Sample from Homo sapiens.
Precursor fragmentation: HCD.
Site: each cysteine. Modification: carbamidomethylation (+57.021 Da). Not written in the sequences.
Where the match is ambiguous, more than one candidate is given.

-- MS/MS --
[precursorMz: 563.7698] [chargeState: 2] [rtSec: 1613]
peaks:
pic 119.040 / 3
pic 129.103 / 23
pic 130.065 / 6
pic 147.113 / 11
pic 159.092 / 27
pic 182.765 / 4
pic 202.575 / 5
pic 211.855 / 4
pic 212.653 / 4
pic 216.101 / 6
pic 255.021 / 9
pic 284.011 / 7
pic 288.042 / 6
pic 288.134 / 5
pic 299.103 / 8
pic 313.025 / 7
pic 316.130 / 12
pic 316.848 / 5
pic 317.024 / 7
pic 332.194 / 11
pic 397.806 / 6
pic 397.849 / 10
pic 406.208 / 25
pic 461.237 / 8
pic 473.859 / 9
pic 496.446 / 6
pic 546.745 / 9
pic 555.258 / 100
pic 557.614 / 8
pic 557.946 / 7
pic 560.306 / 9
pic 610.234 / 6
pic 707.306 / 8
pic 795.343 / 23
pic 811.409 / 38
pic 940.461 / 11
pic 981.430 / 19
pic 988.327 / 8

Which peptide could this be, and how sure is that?
1) WENHVEGQK [99%]

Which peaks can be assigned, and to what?
parent-NH3++ = 555.258, y7 = 811.409, imm. W = 159.092, y7++ = 406.208, y1-H2O = 129.103, b6 = 795.343, b2 = 316.130, y1 = 147.113, y3 = 332.194, y5 = 560.306, y4 = 461.237, a2 = 288.134

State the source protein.
Cytoplasmic dynein 1 heavy chain 1 (DYNC1H1, Q14204), residues 673 to 681.

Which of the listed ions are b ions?
b2 and b6.

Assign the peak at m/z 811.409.
The ion at m/z 811.409 is y7, corresponding to the last 7 residues (NHVEGQK), charge 1+.